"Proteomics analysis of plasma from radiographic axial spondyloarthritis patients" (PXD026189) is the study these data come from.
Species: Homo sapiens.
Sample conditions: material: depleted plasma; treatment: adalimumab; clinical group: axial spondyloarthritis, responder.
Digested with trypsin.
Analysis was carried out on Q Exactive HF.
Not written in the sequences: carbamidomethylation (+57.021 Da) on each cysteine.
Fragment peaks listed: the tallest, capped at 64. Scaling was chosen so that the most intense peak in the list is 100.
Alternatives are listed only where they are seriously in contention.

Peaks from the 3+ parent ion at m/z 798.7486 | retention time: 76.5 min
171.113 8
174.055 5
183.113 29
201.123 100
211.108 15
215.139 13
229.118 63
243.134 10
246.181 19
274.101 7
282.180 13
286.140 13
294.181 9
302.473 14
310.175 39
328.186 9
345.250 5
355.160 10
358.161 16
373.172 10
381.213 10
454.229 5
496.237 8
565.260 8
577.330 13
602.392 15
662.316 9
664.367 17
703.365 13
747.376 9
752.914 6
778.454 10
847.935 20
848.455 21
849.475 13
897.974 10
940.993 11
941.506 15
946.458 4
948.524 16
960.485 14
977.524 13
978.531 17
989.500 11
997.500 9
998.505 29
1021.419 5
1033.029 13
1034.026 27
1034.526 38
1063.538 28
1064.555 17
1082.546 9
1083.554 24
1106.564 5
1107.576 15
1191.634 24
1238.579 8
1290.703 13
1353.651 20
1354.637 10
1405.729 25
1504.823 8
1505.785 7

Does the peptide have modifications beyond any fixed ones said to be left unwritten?
Yes, namely oxidation to kynurenine on W8.

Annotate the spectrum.
246.181  y2+ +VK
345.250  y3+ +V
602.392  y6+ +GSL
948.524  y9+ +SCV
1063.538  y10+ +D
1191.634  y11+ +K
1290.703  y12+ +V
1405.729  y13+ +D
703.365  y13++
1504.823  y14+ +V
752.914  y14++
847.935  y15++ +W(kyn)
940.993  y17++ +SV
998.505  y18++ +D
1034.026  y19++ +A
1083.554  y20++ +V
229.118  b2+ +EV
328.186  b3+ +V
989.500  b9+
211.108  b2-H2O+
310.175  b3-H2O+
381.213  b4-H2O+
496.237  b5-H2O+
201.123  a2+
171.113  int VA
274.101  int ADS
286.140  int VAD
373.172  int VADS
1034.526  y19++ M+1

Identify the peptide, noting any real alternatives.
EVVADSVW(kyn)VDVKDSCVGSLVVK
Confidence: 90%

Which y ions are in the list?
y2, y3, y6, y9, y10, y11, y12, y13, y14, y15, y17, y18, y19 and y20.